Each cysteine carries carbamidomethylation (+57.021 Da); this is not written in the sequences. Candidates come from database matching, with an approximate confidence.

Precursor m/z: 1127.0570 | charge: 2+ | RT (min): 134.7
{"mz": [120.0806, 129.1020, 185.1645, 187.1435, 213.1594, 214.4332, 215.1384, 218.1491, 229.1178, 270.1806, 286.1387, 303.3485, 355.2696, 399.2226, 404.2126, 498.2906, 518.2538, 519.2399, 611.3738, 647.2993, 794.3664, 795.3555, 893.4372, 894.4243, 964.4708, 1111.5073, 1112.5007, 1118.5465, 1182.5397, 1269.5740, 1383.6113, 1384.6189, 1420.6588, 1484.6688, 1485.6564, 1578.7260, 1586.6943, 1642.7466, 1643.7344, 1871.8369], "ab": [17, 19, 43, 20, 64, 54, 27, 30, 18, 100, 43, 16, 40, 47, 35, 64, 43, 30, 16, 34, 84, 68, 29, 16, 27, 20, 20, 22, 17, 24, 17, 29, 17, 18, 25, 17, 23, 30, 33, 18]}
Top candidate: no reliable match

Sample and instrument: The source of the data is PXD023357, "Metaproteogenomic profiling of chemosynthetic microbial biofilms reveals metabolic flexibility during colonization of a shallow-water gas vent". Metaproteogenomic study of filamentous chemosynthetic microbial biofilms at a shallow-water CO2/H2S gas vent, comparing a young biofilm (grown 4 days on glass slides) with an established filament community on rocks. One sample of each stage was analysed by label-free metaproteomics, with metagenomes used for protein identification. Sample conditions: organism: microbial mat metagenome (Epsilon- and Gammaproteobacteria); material: filamentous microbial biofilm; setting: shallow-water marine gas vent, about 3 m depth; extract: total protein, Laemmli buffer and urea, in-gel trypsin digest; method: label-free nanoLC-MS/MS, C18, Q Exactive HF, data-dependent acquisition. Digestion: trypsin.